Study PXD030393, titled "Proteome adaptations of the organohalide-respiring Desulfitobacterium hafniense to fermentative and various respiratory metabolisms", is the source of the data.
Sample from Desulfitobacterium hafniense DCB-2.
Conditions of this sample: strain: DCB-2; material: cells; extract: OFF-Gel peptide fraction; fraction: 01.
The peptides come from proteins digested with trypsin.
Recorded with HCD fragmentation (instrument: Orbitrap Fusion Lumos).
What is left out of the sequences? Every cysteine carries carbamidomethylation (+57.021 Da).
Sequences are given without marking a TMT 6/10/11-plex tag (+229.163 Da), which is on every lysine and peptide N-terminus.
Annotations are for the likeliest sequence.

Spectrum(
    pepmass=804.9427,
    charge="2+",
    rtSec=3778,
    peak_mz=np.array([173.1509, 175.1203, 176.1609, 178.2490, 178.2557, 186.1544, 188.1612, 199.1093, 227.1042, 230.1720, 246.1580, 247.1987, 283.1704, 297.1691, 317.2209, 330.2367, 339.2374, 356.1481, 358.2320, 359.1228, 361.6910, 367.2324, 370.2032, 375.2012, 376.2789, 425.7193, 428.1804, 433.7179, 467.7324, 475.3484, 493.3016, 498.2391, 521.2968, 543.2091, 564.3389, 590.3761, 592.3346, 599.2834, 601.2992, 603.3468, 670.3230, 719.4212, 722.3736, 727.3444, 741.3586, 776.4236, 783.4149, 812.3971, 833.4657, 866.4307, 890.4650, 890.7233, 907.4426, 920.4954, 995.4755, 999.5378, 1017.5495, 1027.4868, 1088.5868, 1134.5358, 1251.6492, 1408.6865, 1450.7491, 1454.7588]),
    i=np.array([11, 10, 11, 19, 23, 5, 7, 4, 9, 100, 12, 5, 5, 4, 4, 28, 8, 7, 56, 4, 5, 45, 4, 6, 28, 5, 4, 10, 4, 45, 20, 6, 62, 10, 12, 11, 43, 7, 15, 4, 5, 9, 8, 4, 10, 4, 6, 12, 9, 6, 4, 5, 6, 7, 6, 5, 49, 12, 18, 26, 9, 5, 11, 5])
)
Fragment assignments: 230.1720 [intact tag], 330.2367 [a_1], 358.2320 [b_1], 359.1228 [internal NED], 376.2789 [y_1], 428.1804 [internal PSNE], 475.3484 [y_2], 493.3016 [a_2], 521.2968 [b_2], 543.2091 [internal PSNED], 564.3389 [a_3], 590.3761 [y_3], 592.3346 [b_3], 719.4212 [y_4], 776.4236 [b_5], 833.4657 [y_5], 890.4650 [b_6], 920.4954 [y_6], 999.5378 [y_7-H2O], 1017.5495 [y_7], 1088.5868 [y_8], 1134.5358 [b_8], 1251.6492 [y_9]
Match: QYAPSNEDVK (confidence 0.99)
Monoisotopic mass: 1607.8561 Da; Error: +9.2 ppm; Cleavages seen: 9 of 9; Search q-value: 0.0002; Taxon: Desulfitobacterium hafniense; Observed mass: 1607.871 Da; Order not shown by the fragments: none